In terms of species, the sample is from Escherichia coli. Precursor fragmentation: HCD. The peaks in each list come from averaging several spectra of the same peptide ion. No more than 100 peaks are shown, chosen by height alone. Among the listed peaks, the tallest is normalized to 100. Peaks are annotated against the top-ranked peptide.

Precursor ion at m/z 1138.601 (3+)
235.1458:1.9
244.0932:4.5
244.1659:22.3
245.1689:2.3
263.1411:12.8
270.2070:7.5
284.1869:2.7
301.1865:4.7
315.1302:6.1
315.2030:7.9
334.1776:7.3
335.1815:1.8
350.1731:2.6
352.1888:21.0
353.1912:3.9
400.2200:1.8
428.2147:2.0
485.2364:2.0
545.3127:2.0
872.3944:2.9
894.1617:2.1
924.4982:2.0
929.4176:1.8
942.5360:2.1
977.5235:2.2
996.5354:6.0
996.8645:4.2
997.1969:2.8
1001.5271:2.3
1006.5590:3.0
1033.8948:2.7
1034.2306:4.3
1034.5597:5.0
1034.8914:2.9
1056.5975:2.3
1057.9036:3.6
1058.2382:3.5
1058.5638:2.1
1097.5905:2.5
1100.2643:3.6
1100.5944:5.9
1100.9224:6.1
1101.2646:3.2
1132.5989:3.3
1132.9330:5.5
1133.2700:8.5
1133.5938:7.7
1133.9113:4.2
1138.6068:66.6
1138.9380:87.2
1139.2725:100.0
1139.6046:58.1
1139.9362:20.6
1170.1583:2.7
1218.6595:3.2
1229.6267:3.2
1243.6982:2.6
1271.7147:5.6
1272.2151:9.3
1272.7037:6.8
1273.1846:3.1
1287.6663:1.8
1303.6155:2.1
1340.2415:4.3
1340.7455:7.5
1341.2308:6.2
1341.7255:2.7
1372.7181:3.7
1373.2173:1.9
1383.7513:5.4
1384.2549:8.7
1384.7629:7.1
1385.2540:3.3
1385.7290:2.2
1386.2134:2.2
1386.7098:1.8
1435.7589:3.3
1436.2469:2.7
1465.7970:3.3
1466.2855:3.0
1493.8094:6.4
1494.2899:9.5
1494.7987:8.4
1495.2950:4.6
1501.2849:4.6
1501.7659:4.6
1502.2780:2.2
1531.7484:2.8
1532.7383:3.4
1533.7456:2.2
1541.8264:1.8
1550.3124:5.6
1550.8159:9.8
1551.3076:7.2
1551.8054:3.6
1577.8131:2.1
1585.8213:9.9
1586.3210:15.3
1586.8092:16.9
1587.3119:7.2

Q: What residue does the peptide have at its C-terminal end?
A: It is lysine (K).

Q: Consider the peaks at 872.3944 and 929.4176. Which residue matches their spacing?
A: Gap 57.0232: glycine (G), residue mass 57.0215.

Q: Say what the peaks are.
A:
* 244.09 = b3
* 244.17 = y2
* 245.17 = y2 isotope
* 315.13 = b4
* 315.20 = y3
* 334.18 = LGY internal
* 335.18 = LGY internal isotope
* 400.22 = a5
* 428.21 = b5
* 485.24 = b6
* 545.31 = y5
* 872.39 = b9
* 929.42 = b10
* 1006.56 = y18^2+
* 1100.26 = y31^3+
* 1100.59 = y31^3+ isotope
* 1100.92 = y31^3+ 2nd isotope
* 1101.26 = y31^3+ 3rd isotope
* 1132.60 = precursor-18^3+
* 1132.93 = precursor-18^3+ isotope
* 1133.27 = precursor-18^3+ 2nd isotope
* 1133.59 = precursor-18^3+ 3rd isotope
* 1138.61 = precursor^3+
* 1138.94 = precursor^3+ isotope
* 1139.27 = precursor^3+ 2nd isotope
* 1139.60 = precursor^3+ 3rd isotope
* 1271.71 = y23^2+
* 1272.22 = y23^2+ isotope
* 1272.70 = y23^2+ 2nd isotope
* 1273.18 = y23^2+ 3rd isotope
* 1303.62 = b13
* 1340.24 = y24^2+
* 1340.75 = y24^2+ isotope
* 1341.23 = y24^2+ 2nd isotope
* 1341.73 = y24^2+ 3rd isotope
* 1383.75 = y25^2+
* 1384.25 = y25^2+ isotope
* 1384.76 = y25^2+ 2nd isotope
* 1385.25 = y25^2+ 3rd isotope
* 1385.73 = b26^2+
* 1386.21 = b26^2+ isotope
* 1386.71 = b26^2+ 2nd isotope
* 1493.81 = y27^2+
* 1494.29 = y27^2+ isotope
* 1494.80 = y27^2+ 2nd isotope
* 1495.30 = y27^2+ 3rd isotope
* 1531.75 = b15
* 1532.74 = b15 isotope
* 1533.75 = b15 2nd isotope
* 1550.31 = b29^2+
* 1550.82 = b29^2+ isotope
* 1551.31 = b29^2+ 2nd isotope
* 1551.81 = b29^2+ 3rd isotope
* 1585.82 = b30^2+
* 1586.32 = b30^2+ isotope
* 1586.81 = b30^2+ 2nd isotope
* 1587.31 = b30^2+ 3rd isotope

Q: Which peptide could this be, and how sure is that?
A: {"DGAALGYSHGFNIVEVGEQIRKDITVVMVAPK": "very high"}